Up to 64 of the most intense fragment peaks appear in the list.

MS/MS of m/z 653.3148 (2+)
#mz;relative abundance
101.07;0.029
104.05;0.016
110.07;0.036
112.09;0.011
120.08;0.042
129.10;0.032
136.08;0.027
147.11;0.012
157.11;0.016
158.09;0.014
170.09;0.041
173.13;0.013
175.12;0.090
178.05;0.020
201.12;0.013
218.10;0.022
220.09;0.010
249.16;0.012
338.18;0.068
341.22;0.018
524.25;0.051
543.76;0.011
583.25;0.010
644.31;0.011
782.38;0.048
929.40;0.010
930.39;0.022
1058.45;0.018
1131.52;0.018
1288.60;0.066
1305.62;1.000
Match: unknown
Precursor neutral mass: 1304.615 Da

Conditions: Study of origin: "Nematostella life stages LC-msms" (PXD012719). Species sampled: Nematostella vectensis. Digested with trypsin. For these measurements the instrument was Q Exactive. Where isotope peaks gave a fragment's charge, it was converted to its singly charged m/z.